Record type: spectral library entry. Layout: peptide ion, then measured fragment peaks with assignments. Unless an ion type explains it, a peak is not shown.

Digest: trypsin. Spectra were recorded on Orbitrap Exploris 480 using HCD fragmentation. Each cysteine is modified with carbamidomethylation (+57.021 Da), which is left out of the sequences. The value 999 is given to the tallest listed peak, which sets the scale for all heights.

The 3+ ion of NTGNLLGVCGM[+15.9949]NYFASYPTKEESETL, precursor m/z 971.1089
	120.0806/444 imm. F
	132.1016/345 y1
	136.0754/890 imm. Y
	188.1026/118 a2
	215.1387/120 y2-H2O
	216.0975/250 b2
	217.0818/77 int. ES
	233.1492/835 y2
	273.1188/98 b3
	285.1552/80 int. GNL
	327.2020/216 int. PTK
	365.0940/69 int. CGM[+15.9949]
	370.1349/77 b4-NH3
	387.1612/245 b4
	456.2455/92 int. PTKE
	472.2508/112 a5
	479.1366/123 int. CGM[+15.9949]N
	483.2183/215 b5-NH3
	500.2453/451 b5
	517.2549/130 y9(2+)
	585.2867/150 int. PTKEE
	595.3192/140 b6-H2O
	596.3026/299 b6-NH3
	613.3292/274 b6
	653.3245/125 b7-NH3
	672.3185/126 int. PTKEES
	751.4086/95 b8-H2O
	752.3937/324 b8-NH3
	769.4190/204 b8
	912.4286/77 b9-NH3
	929.4500/74 b9
	1015.4939/247 y9-H2O
	1033.5037/999 y9
	1196.5653/159 y10
	1247.5491/170 b12
	1265.5895/70 y11-H2O
	1283.5968/186 y11
	1354.6356/185 y12
	1410.6119/163 b13
	1501.7054/123 y13
Confidence: 0.99